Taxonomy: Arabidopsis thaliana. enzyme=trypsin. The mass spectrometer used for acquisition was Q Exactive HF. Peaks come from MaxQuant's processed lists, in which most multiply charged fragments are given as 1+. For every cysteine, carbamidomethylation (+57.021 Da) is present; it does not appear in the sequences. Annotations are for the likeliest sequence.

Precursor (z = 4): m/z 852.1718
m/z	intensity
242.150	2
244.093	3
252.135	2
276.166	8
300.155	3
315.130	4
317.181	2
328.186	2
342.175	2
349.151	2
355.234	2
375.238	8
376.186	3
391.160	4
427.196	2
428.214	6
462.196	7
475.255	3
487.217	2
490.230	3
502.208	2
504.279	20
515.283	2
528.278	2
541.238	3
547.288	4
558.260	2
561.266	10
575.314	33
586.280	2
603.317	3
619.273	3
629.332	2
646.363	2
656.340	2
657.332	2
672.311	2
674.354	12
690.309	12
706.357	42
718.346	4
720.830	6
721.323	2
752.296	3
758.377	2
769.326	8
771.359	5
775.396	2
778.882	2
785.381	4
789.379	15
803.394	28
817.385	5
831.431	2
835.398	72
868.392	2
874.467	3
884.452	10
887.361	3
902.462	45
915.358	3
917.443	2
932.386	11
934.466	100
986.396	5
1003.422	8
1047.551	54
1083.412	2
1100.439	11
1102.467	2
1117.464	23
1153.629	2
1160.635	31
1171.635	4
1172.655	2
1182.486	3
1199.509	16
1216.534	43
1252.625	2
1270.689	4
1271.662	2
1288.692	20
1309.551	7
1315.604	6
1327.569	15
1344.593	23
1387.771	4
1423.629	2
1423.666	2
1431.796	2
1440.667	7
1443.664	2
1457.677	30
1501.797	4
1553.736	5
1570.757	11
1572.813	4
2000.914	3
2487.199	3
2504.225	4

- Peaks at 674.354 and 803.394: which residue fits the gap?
  Difference 129.040, in line with glutamate (E) (residue mass 129.043).

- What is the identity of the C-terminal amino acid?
  R, that is, arginine.

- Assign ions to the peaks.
  242.15 int QL; 244.09 int DQ; 276.17 y2; 300.16 b3; 315.13 int ADQ; 328.19 int VEV; 342.18 int NVQ; 349.15 int NYA; 355.23 int QLI; 375.24 y3; 376.19 int FVE; 391.16 int DQF; 427.20 int PGGTN; 428.21 b4; 462.20 int ADQF; 475.26 int FVEV; 490.23 int DQFV; 504.28 y4; 541.24 int PGGTNN; 558.26 b5-17; 575.31 y5; 656.34 b6-18; 657.33 b6-17; 674.35 b6; 706.36 y6; 775.40 a7; 785.38 b7-18; 803.39 b7; 817.39 y7-18; 835.40 y7; 874.47 a8; 884.45 b8-18; 902.46 b8; 917.44 y8-17; 934.47 y8; 1047.55 y9; 1160.64 y10; 1252.63 y23(2+); 1270.69 y11-18; 1271.66 y11-17; 1288.69 y11; 1387.77 y12; 1501.80 y13; 2000.91 b19-18; 2487.20 y23-17; 2504.23 y23

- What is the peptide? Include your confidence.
  IADQFVEVPGGTNNNNYANVQLIVEMAEVTR
Certainty: secure